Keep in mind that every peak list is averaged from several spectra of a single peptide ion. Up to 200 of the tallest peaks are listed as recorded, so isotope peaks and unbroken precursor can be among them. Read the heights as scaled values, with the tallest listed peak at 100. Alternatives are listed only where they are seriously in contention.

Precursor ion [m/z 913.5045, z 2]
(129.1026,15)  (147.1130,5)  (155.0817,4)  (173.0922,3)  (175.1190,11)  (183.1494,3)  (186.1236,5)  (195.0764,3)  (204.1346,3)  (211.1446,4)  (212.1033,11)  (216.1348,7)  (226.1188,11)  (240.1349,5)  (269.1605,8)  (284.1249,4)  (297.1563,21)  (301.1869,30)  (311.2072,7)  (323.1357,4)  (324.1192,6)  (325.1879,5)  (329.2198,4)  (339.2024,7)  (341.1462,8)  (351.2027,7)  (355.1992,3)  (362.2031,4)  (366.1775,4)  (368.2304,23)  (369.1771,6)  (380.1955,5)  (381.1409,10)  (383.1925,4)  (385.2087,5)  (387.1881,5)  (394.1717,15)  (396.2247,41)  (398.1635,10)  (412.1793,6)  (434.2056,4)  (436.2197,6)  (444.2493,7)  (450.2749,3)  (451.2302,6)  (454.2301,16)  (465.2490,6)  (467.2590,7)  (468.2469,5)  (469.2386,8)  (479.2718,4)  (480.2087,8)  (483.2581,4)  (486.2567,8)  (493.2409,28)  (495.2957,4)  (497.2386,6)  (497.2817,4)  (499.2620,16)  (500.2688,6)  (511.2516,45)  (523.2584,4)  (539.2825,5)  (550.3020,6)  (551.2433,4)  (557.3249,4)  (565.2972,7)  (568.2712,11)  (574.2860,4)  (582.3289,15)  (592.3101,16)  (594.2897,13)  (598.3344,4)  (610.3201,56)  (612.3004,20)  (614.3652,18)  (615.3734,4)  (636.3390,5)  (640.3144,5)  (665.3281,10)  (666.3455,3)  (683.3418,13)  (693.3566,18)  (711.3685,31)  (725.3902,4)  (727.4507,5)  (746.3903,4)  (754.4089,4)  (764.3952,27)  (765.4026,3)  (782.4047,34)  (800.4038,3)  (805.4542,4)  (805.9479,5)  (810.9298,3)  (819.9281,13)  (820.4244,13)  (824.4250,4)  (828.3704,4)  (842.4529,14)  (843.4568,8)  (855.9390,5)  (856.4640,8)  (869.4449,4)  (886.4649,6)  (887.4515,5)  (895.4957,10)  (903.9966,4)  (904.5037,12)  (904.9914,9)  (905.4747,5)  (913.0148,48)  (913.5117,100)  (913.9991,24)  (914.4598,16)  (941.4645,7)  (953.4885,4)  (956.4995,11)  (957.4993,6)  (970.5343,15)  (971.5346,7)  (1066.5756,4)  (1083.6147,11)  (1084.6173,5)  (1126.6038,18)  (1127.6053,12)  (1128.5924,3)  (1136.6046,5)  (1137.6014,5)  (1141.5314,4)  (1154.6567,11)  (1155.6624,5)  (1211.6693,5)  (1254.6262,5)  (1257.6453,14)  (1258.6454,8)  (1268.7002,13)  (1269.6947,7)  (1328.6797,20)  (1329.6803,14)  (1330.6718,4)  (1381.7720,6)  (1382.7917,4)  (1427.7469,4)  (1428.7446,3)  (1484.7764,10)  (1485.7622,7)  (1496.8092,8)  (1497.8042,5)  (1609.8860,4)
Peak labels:
| m/z | ion |
|---|---|
| 175.1190 | y1 |
| 614.3652 | y5 |
| 727.4507 | y6 |
| 1083.6147 | y9 |
| 1154.6567 | y10 |
| 805.9479 | y14++ |
| 216.1348 | b2 |
| 329.2198 | b3 |
| 444.2493 | b4 |
| 557.3249 | b5 |
| 856.4640 | b8 |
| 970.5343 | b9 |
| 550.3020 | b10++ |
| 1066.5756 | y9-NH3 |
| 311.2072 | b3-H2O |
| 725.3902 | b7-H2O |
| 953.4885 | b9-NH3 |
| 904.5037 | precursor-H2O++ |
| 904.9914 | precursor-NH3++ |
| 913.5117 | precursor++ |
| 615.3734 | y5 isotope |
| 913.9991 | precursor++ isotope |
| 971.5346 | b9 isotope |
| 1084.6173 | y9 isotope |
| 1155.6624 | y10 isotope |
Sequence: SKLDLN(+0.98)ALNELPKVDR
Confidence in the match: 0.90
Not ruled out: none
Calculated mass: 1824.9945 Da; Bonds covered: 11 of 15; Taxon: Escherichia coli; Stretches of unproven order: S1-K2, P12-D15

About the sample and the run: Species: Escherichia coli. These are HCD spectra.